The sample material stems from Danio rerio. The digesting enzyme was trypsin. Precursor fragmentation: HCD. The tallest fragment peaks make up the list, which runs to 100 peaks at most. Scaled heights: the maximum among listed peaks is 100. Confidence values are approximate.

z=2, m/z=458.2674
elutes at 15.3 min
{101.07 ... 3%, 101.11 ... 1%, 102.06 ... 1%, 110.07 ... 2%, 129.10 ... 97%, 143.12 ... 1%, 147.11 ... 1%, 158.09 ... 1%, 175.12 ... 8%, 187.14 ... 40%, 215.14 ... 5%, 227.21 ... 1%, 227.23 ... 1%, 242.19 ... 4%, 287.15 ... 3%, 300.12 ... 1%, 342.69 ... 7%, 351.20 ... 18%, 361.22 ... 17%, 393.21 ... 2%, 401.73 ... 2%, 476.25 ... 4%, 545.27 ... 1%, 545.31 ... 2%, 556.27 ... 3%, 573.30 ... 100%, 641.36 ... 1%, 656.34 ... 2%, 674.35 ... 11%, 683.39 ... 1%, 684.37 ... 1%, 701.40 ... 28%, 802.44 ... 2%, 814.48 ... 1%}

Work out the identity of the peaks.
175.12 = y1+ +R, 361.22 = y3+ +SV, 476.25 = y4+ +D, 573.30 = y5+ +P, 287.15 = y5++, 701.40 = y6+ +K, 351.20 = y6++, 814.48 = y7+ +L, 215.14 = b2+ +TL, 158.09 = y1-NH3+, 556.27 = y5-NH3+, 683.39 = y6-H2O+, 684.37 = y6-NH3+, 342.69 = y6-NH3++, 187.14 = a2+, 242.19 = internal LK, 300.12 = internal PDS, 101.11 = imm K

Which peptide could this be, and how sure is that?
TLKPDSVR
Conf.: 99%
Could also be: n/a

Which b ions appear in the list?
b2.